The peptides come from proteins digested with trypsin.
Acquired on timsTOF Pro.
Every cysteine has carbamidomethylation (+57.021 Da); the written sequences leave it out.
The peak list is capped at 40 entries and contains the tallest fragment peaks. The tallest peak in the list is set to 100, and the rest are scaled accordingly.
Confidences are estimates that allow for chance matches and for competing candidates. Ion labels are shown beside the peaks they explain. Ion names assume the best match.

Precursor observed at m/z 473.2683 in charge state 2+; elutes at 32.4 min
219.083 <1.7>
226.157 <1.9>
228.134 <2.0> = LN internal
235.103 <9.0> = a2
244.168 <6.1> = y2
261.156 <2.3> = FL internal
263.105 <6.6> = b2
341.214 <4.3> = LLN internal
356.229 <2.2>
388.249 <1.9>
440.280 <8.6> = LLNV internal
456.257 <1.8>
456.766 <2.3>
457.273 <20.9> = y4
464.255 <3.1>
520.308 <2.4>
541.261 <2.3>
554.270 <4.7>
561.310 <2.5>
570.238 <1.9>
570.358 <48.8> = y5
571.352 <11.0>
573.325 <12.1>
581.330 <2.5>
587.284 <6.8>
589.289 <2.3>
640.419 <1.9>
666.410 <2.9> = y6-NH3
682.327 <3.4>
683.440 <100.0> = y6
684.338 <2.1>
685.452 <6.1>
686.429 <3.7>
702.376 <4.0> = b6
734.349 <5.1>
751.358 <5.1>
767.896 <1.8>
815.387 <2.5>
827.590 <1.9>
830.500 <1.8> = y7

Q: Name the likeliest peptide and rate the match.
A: DFLLNVPK, 0.99

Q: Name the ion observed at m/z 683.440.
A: The ion y6 gives the peak at m/z 683.440; it corresponds to the last 6 residues (LLNVPK), charge 1+.

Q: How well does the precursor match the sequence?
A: That is an error of -11.7 ppm, since the calculated m/z is 473.2738.

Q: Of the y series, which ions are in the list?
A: y2, y4, y5, y6 and y7.